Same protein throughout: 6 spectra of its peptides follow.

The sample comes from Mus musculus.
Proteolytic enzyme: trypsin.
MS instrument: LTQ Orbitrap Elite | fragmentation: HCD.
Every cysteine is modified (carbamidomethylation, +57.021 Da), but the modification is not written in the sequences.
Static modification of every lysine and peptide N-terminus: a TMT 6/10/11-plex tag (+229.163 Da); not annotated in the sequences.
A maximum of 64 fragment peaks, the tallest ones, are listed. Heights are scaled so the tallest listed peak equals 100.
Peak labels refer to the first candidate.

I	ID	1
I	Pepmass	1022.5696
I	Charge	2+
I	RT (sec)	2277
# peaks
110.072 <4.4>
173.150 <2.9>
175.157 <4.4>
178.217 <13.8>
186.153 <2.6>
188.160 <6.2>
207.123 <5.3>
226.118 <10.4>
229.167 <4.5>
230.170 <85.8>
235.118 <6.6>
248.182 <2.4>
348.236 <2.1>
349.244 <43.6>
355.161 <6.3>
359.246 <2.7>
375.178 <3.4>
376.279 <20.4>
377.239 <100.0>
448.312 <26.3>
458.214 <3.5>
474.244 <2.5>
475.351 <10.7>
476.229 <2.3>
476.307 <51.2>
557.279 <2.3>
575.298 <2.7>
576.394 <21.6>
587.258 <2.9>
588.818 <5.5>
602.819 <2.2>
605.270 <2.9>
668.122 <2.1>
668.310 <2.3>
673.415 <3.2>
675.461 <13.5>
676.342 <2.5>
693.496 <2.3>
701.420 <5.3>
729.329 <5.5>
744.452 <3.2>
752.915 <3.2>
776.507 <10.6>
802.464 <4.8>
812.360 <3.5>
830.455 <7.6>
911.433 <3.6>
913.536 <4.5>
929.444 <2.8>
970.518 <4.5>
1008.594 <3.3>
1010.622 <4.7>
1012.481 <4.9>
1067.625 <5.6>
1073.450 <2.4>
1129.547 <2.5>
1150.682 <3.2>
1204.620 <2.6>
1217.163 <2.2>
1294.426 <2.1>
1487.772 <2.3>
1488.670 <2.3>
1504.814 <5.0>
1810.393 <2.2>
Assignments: y1 +K 376.279 | y2 +V 475.351 | y3 +T 576.394 | y4 +V 675.461 | y5 +T 776.507 | y7 +PH 1010.622 | b1 +F 377.239 | b2 +V 476.307 | b4 +PQ 701.420 | b5 +E 830.455 | y1-NH3 359.246 | y9-CH4SO 1150.682 | b7-CH4SO 970.518 | b10-H2O++ 676.342 | a1 349.244 | a2 448.312 | a5 802.464 | PH-CO internal 207.123 | PQ internal 226.118 | PH internal 235.118 | PQE internal 355.161 | imm. H 110.072 | intact tag 230.170
Putative IDs:
1. FVPQEM[Oxidation]GPHTVTVK (confidence 99%)

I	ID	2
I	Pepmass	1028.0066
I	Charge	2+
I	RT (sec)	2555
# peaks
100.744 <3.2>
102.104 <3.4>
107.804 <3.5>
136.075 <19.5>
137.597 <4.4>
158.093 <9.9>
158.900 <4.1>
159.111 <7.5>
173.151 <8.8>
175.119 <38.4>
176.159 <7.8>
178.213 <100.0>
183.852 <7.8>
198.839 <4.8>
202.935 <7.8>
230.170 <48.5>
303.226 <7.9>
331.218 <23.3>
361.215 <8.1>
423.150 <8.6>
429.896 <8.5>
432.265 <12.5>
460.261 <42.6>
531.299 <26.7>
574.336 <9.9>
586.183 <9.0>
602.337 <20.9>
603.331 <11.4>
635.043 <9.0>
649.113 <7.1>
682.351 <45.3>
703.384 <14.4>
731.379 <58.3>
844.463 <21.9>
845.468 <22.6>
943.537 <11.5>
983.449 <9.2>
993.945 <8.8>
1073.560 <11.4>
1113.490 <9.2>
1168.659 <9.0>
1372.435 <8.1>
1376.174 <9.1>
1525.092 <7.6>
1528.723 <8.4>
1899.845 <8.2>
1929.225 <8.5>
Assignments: y1 +R 175.119 | y3 +SV 361.215 | y6 +SAY 682.351 | y9 +GED 983.449 | b1 +T 331.218 | b2 +E 460.261 | b3 +A 531.299 | b4 +A 602.337 | b5 +E 731.379 | b6 +I 844.463 | b7 +V 943.537 | y1-NH3 158.093 | a1 303.226 | a2 432.265 | a5 703.384 | imm. Y 136.075 | intact tag 230.170 | b6 isotope 845.468
Putative IDs:
1. TEAAEIVEGEDSAYSVR (confidence 99%)

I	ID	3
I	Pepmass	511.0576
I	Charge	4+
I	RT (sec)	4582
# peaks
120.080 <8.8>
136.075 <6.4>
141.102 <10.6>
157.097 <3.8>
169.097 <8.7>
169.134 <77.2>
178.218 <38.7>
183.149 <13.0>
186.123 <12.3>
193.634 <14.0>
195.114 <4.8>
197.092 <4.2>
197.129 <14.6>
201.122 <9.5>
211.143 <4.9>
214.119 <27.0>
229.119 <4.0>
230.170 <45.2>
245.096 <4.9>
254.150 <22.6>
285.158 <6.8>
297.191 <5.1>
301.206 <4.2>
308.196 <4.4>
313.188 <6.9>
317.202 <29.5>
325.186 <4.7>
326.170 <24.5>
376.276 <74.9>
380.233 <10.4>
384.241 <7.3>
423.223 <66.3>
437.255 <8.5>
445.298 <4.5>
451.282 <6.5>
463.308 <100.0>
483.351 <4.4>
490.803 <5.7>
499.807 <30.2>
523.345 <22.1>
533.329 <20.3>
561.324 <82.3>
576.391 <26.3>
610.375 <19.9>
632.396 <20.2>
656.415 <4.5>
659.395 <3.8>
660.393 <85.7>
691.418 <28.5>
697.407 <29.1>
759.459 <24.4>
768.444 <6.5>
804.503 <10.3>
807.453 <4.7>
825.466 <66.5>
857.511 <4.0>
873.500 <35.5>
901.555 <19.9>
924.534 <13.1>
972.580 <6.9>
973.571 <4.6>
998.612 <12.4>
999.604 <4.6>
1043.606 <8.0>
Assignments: y1 +K 376.276 | y2 +S 463.308 | y3 +L 576.391 | y4 +D 691.418 | y5 +L 804.503 | y6 +P 901.555 | y6++ 451.282 | y7 +P 998.612 | y7++ 499.807 | b1 +S 317.202 | b3 +PF 561.324 | b4 +V 660.393 | b5 +V 759.459 | b6 +N 873.500 | b7 +V 972.580 | b8 +A 1043.606 | y2-H2O 445.298 | y7-H2O++ 490.803 | a3 533.329 | a4 632.396 | AP-CO internal 141.102 | AP internal 169.097 | PL-CO internal 183.149 | VN-CO internal 186.123 | PP internal 195.114 | LS internal 201.122 | PL internal 211.143 | VN internal 214.119 | LD internal 229.119 | NVA internal 285.158 | PPL internal 308.196 | VVN internal 313.188 | PLD internal 326.170 | PPLD internal 423.223 | imm. F 120.080 | intact tag 230.170
Putative IDs:
1. SPFVVNVAPPLDLSK (confidence 99%)

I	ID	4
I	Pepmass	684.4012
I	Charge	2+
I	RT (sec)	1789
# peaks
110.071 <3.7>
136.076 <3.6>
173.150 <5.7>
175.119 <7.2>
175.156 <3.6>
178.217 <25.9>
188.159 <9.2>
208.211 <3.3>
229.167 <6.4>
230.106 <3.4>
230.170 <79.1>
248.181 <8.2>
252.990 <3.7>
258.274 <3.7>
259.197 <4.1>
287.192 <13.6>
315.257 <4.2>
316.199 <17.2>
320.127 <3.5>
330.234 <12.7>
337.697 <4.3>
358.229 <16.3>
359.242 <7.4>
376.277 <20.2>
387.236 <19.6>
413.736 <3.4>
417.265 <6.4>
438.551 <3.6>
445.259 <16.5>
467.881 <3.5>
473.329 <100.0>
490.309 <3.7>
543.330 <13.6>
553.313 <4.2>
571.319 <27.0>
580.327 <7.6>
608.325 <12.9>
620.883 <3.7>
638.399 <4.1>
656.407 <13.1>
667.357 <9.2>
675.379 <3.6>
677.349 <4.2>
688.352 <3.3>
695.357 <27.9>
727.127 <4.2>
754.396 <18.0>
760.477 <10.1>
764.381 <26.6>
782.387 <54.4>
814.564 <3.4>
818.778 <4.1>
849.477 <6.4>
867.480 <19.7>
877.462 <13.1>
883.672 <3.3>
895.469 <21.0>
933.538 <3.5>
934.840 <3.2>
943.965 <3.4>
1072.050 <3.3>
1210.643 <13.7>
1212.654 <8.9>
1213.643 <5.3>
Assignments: y1 +K 376.277 | y2 +P 473.329 | y5 +SSI 760.477 | b1 +G 287.192 | b2 +A 358.229 | b3 +S 445.259 | b4 +Y 608.325 | b5 +S 695.357 | b6 +S 782.387 | b7 +I 895.469 | b5-H2O 677.349 | b6-H2O 764.381 | b7-H2O 877.462 | a1 259.197 | a2 330.234 | a3 417.265 | a4 580.327 | a6 754.396 | a7 867.480 | imm. Y 136.076 | intact tag 230.170
Putative IDs:
1. GASYSSIPK (confidence 99%)

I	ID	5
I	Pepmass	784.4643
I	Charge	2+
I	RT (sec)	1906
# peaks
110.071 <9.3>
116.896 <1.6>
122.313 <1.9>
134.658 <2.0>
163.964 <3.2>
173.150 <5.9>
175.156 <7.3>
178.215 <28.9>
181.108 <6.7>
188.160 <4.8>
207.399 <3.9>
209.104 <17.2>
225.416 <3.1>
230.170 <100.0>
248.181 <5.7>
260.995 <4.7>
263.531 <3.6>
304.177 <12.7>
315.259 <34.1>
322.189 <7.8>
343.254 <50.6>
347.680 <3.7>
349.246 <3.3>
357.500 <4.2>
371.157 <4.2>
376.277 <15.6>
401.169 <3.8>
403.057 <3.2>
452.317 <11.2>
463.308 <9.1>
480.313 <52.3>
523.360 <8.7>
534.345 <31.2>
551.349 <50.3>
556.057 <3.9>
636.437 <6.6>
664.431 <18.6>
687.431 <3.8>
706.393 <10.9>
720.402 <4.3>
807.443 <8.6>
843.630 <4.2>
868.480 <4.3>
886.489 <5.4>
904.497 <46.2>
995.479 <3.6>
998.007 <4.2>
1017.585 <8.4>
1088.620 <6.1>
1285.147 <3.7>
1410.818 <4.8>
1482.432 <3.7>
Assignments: y1 +K 376.277 | y2 +S 463.308 | y3 +A 534.345 | y5 +GD 706.393 | y6 +T 807.443 | y7 +P 904.497 | y8 +L 1017.585 | y9 +A 1088.620 | b1 +I 343.254 | b2 +H 480.313 | b3 +A 551.349 | b4 +L 664.431 | y7-H2O 886.489 | a1 315.259 | a2 452.317 | a3 523.360 | a4 636.437 | HA-CO internal 181.108 | HA internal 209.104 | HAL internal 322.189 | PTGD internal 371.157 | imm. H 110.071 | intact tag 230.170
Putative IDs:
1. IHALPTGDASK (confidence 99%)

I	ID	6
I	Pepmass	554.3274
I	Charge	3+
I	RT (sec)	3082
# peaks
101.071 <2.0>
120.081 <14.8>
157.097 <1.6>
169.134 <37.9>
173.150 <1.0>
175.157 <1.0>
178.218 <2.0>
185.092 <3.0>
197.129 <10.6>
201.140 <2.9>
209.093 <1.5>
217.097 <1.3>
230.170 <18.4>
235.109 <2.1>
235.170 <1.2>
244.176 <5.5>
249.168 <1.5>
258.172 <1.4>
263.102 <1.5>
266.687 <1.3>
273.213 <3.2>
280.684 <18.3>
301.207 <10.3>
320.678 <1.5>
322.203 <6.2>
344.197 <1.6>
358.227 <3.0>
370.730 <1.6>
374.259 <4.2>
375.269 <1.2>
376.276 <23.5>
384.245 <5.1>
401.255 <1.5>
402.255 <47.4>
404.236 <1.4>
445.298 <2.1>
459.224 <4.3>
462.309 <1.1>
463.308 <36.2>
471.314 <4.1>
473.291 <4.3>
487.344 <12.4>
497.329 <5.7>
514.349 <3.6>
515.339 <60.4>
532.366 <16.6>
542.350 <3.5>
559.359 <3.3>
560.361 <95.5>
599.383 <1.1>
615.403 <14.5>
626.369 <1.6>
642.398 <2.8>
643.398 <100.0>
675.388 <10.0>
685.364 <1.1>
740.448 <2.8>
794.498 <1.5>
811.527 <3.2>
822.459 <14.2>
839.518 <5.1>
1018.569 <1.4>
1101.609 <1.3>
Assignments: y1 +K 376.276 | y2 +S 463.308 | y3 +P 560.361 | y3++ 280.684 | y4 +D 675.388 | y5 +F 822.459 | y7 +PV 1018.569 | b1 +A 301.207 | b2 +T 402.255 | b3 +I 515.339 | b4 +Q 643.398 | b5 +P 740.448 | b6 +V 839.518 | b8 +FD 1101.609 | y2-H2O 445.298 | y3-H2O 542.350 | b2-H2O 384.245 | b3-H2O 497.329 | b4-NH3 626.369 | a1 273.213 | a2 374.259 | a3 487.344 | a4 615.403 | a6 811.527 | PS-CO internal 157.097 | PV-CO internal 169.134 | PS internal 185.092 | PV internal 197.129 | FD-CO internal 235.109 | FD internal 263.102 | PVF internal 344.197 | PVFD internal 459.224 | imm. Q 101.071 | imm. F 120.081 | intact tag 230.170
Putative IDs:
1. ATIQPVFDPSK (confidence 99%)

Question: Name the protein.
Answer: Filamin-C (Flnc, Q8VHX6).